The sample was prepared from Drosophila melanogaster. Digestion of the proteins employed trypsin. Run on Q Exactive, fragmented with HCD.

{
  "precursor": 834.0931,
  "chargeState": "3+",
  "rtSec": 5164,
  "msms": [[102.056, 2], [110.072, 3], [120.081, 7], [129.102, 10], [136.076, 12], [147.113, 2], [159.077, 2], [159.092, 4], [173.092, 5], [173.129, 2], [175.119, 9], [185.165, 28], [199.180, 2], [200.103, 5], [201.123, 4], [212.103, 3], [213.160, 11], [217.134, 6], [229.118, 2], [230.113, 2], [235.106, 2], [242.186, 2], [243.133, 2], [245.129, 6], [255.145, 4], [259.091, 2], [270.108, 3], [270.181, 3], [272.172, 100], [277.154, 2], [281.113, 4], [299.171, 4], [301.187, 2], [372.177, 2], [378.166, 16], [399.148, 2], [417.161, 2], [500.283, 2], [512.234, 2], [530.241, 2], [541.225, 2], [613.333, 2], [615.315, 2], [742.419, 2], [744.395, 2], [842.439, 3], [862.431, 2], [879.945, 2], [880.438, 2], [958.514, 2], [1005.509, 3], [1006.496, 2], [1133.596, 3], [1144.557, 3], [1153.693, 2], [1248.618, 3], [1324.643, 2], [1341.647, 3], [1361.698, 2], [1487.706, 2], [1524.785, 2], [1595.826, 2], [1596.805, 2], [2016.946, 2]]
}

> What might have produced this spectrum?
VLGTEELYAYLDKYNIDLDPR (high)

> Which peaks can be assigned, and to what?
immonium E 102.056
immonium Y 136.076
GT internal 159.077
y1 175.119
a2 185.165
LD-28 internal 201.123
b2 213.160
LD internal 229.118
YA internal 235.106
a3 242.186
EL internal 243.133
y2-17 255.145
EE internal 259.091
b3 270.181
y2 272.172
LY internal 277.154
EEL internal 372.177
GTEE internal 417.161
y4 500.283
y5 615.315
y7 842.439
y14(2+) 879.945
y8 1005.509
y9 1133.596
y19(2+) 1144.557
y10 1248.618
y11 1361.698
y12 1524.785
y13 1595.826

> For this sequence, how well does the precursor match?
The theoretical m/z is 834.0917, which gives an error of +1.7 ppm.

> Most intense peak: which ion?
m/z 272.172 represents y2, namely the last 2 residues (PR), charge 1+.

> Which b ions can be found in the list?
b2 and b3.

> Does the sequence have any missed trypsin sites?
1: after K13.